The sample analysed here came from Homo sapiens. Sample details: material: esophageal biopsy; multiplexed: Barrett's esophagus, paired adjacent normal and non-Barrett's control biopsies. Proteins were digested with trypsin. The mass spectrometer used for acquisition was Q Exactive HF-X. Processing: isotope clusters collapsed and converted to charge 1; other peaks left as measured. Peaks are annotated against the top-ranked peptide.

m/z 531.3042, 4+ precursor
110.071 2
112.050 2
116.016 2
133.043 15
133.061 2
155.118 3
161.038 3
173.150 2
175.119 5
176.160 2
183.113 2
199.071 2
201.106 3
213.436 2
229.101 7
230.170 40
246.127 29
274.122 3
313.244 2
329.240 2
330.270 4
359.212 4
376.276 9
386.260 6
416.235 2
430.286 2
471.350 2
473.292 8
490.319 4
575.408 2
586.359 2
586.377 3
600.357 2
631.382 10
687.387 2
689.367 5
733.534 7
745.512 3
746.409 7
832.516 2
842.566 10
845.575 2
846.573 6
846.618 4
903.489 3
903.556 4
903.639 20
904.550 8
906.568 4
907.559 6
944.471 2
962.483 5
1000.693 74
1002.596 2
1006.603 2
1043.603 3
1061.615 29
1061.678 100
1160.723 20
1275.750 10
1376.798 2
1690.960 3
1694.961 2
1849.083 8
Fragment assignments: 376.276 (y1), 733.534 (y2), 846.618 (y3), 903.639 (y4), 1000.693 (y5), 1160.723 (y6), 1275.750 (y7), 1376.798 (y8), 1849.083 (y10), 274.122 (b2), 631.382 (b3), 746.409 (b4), 962.483 (b6), 944.471 (b6-H2O), 133.043 (a1), 246.127 (a2), 471.350 (internal LK(tmt)), 473.292 (internal K(tmt)D), 586.377 (internal LK(tmt)D), 689.367 (internal K(tmt)DTD), 230.170 (intact tag)
Likeliest peptide: C(cam)LK(tmt)DTDC(cam)PGIK(tmt)K(tmt), probability 99%
Monoisotopic mass: 2121.1895 Da | Matched intensity: 52% | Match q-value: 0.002 | Source protein: Elafin (PI3, P19957) | Position in protein: 92-103 | Species: Homo sapiens